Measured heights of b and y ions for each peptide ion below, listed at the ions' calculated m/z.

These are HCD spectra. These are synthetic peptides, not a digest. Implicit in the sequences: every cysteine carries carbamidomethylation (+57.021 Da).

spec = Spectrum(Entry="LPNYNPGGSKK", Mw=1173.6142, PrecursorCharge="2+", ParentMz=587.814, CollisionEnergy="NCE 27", peakList={147.11: (42, "y1"), 211.14: (54, "b2"), 275.21: (9, "y2"), 325.19: (27, "b3"), 362.24: (3, "y3"), 419.26: (3, "y4"), 476.28: (8, "y5"), 482.75: (72, "y9++"), 488.25: (27, "b4"), 514.76: (2, "b10++"), 531.27: (1000, "y10++"), 573.34: (160, "y6"), 602.29: (57, "b5"), 687.38: (94, "y7"), 756.37: (2, "b7"), 813.39: (5, "b8"), 850.44: (88, "y8"), 900.42: (11, "b9"), 964.48: (177, "y9"), 1028.52: (22, "b10"), 1061.54: (54, "y10")})

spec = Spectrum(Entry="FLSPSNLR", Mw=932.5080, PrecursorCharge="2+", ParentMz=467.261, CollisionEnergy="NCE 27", peakList={175.12: (19, "y1"), 245.14: (2, "y4++"), 261.16: (308, "b2"), 288.20: (7, "y2"), 293.67: (170, "y5++"), 337.19: (128, "y6++"), 348.19: (80, "b3"), 393.73: (2, "y7++"), 402.25: (12, "y3"), 489.28: (64, "y4"), 586.33: (445, "y5"), 673.36: (1000, "y6"), 786.45: (68, "y7")})

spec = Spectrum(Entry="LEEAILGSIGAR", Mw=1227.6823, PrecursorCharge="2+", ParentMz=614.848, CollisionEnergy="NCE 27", peakList={175.12: (25, "y1"), 243.13: (459, "b2"), 246.16: (21, "y2"), 303.18: (87, "y3"), 337.20: (9, "y7++"), 372.18: (192, "b3"), 393.75: (13, "y8++"), 416.26: (47, "y4"), 429.26: (2, "y9++"), 443.21: (440, "b4"), 493.79: (13, "y10++"), 503.29: (122, "y5"), 556.30: (245, "b5"), 558.31: (9, "y11++"), 560.32: (1000, "y6"), 669.38: (69, "b6"), 673.40: (944, "y7"), 726.40: (14, "b7"), 786.48: (356, "y8"), 813.44: (7, "b8"), 857.52: (248, "y9"), 986.56: (394, "y10"), 1115.61: (35, "y11")})

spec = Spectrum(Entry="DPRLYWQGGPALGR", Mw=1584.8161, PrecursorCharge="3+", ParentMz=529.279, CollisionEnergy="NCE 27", peakList={175.12: (16, "y1"), 213.09: (3, "b2"), 232.14: (89, "y2"), 257.16: (395, "y5++"), 285.67: (92, "y6++"), 314.18: (27, "y7++"), 323.17: (10, "b5++"), 345.22: (88, "y3"), 378.21: (46, "y8++"), 416.21: (212, "b6++"), 416.26: (78, "y4"), 471.25: (49, "y9++"), 480.24: (127, "b7++"), 482.27: (60, "b4"), 508.75: (60, "b8++"), 513.31: (469, "y5"), 537.26: (63, "b9++"), 552.78: (3, "y10++"), 570.34: (195, "y6"), 585.79: (4, "b10++"), 621.31: (10, "b11++"), 627.36: (1000, "y7"), 645.34: (317, "b5"), 687.38: (12, "y12++"), 755.42: (115, "y8"), 831.41: (137, "b6"), 959.47: (44, "b7"), 1016.49: (18, "b8"), 1073.52: (32, "b9")})

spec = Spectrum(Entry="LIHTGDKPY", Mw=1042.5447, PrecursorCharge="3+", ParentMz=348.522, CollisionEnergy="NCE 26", peakList={182.08: (21, "y1"), 182.62: (15, "b3++"), 227.18: (6, "b2"), 233.14: (4, "b4++"), 279.13: (316, "y2"), 340.67: (31, "y6++"), 364.23: (66, "b3"), 407.23: (58, "y3"), 409.20: (829, "y7++"), 431.74: (6, "b8++"), 465.74: (1000, "y8++"), 522.26: (45, "y4"), 579.28: (197, "y5"), 637.33: (11, "b6"), 680.33: (591, "y6"), 765.43: (5, "b7"), 817.38: (24, "y7")})

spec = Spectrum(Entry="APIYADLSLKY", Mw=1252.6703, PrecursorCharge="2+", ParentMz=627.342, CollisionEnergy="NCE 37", peakList={169.10: (1000, "b2"), 182.08: (63, "y1"), 282.18: (203, "b3"), 310.18: (613, "y2"), 423.26: (64, "y3"), 445.24: (209, "b4"), 510.29: (196, "y4"), 516.28: (56, "b5"), 591.82: (46, "y10++"), 623.38: (141, "y5"), 631.31: (93, "b6"), 738.40: (124, "y6"), 809.44: (295, "y7"), 972.50: (549, "y8"), 1085.59: (178, "y9")})

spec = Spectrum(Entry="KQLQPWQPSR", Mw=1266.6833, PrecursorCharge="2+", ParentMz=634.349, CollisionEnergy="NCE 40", peakList={175.12: (232, "y1"), 257.16: (137, "b2"), 262.15: (21, "y2"), 359.20: (348, "y3"), 385.70: (23, "y6++"), 487.26: (90, "y4"), 498.30: (16, "b4"), 673.34: (92, "y5"), 770.39: (1000, "y6"), 898.45: (181, "y7"), 1011.54: (386, "y8"), 1139.60: (127, "y9")})

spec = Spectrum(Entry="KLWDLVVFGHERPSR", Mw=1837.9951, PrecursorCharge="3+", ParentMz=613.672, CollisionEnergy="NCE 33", peakList={175.12: (652, "y1"), 242.19: (130, "b2"), 262.15: (64, "y2"), 359.20: (103, "y3"), 419.72: (33, "y7++"), 428.27: (48, "b3"), 493.25: (76, "y8++"), 515.30: (61, "y4"), 542.79: (178, "y9++"), 543.29: (141, "b4"), 592.32: (276, "y10++"), 648.86: (512, "y11++"), 706.38: (438, "y12++"), 799.42: (1000, "y13++"), 855.96: (639, "y14++")})

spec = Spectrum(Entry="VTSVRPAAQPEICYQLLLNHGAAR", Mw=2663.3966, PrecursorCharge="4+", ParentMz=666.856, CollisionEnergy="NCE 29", peakList={175.12: (144, "y1"), 201.12: (431, "b2"), 246.16: (33, "y2"), 256.14: (38, "y5++"), 272.17: (23, "b5++"), 313.16: (32, "y6++"), 317.19: (39, "y3"), 369.70: (54, "y7++"), 374.21: (240, "y4"), 391.73: (24, "b8++"), 426.25: (72, "y8++"), 455.76: (250, "b9++"), 472.58: (39, "y12+++"), 482.79: (91, "y9++"), 504.29: (32, "b10++"), 510.27: (20, "y13+++"), 511.27: (192, "y5"), 543.32: (60, "b5"), 546.82: (65, "y10++"), 568.81: (49, "b11++"), 585.64: (671, "y15+++"), 625.32: (415, "y6"), 628.35: (211, "y11++"), 708.03: (18, "y19+++"), 708.36: (451, "y12++"), 711.41: (163, "b7"), 738.40: (491, "y7"), 760.07: (37, "y20+++"), 764.40: (28, "b20+++"), 764.91: (398, "y13++"), 782.45: (385, "b8"), 786.90: (21, "b14++"), 793.09: (77, "y21+++"), 822.10: (633, "y22+++"), 829.43: (138, "y14++"), 851.48: (412, "y8"), 855.78: (298, "y23+++"), 877.95: (1000, "y15++"), 910.51: (748, "b9"), 964.57: (245, "y9"), 1061.55: (30, "y19++"), 1092.63: (149, "y10"), 1136.61: (80, "b11"), 1249.69: (24, "b12"), 1255.69: (113, "y11")})

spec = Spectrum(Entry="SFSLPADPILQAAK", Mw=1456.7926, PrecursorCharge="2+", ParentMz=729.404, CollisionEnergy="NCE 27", peakList={147.11: (10, "y1"), 218.15: (10, "y2"), 235.11: (190, "b2"), 289.19: (24, "y3"), 322.14: (351, "b3"), 370.74: (2, "y7++"), 428.25: (3, "y8++"), 435.22: (38, "b4"), 512.30: (464, "y10++"), 530.33: (28, "y5"), 532.28: (5, "b5"), 568.84: (75, "y11++"), 643.41: (5, "y6"), 718.34: (6, "b7"), 740.47: (204, "y7"), 855.49: (65, "y8"), 926.53: (51, "y9"), 928.48: (2, "b9"), 1023.58: (1000, "y10"), 1041.56: (2, "b10"), 1136.67: (24, "y11"), 1169.62: (2, "b11"), 1223.70: (67, "y12"), 1240.66: (1, "b12")})

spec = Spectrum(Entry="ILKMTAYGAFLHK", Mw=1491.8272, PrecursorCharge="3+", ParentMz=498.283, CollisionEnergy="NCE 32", peakList={147.11: (638, "y1"), 227.18: (245, "b2"), 272.67: (92, "y4++"), 284.17: (581, "y2"), 294.18: (62, "b5++"), 308.18: (140, "y5++"), 336.70: (233, "y6++"), 397.26: (200, "y3"), 411.23: (103, "b7++"), 418.23: (326, "y7++"), 569.79: (105, "y10++"), 615.36: (288, "y5"), 633.84: (562, "y11++"), 658.40: (371, "b6"), 672.38: (1000, "y6"), 690.38: (251, "y12++"), 835.45: (254, "y7"), 1007.53: (190, "y9"), 1138.57: (174, "y10")})

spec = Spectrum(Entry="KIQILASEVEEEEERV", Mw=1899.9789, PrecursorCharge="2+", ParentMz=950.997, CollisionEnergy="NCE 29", peakList={242.19: (142, "b2"), 274.19: (153, "y2"), 370.24: (375, "b3"), 403.23: (237, "y3"), 483.33: (568, "b4"), 532.27: (141, "y4"), 596.41: (489, "b5"), 661.32: (165, "y5"), 667.45: (366, "b6"), 754.48: (69, "b7"), 766.38: (335, "y13++"), 790.36: (248, "y6"), 883.52: (144, "b8"), 892.46: (160, "b15++"), 919.40: (420, "y7"), 982.59: (85, "b9"), 1018.47: (332, "y8"), 1147.51: (246, "y9"), 1234.54: (885, "y10"), 1305.58: (1000, "y11"), 1418.66: (667, "y12"), 1531.75: (161, "y13")})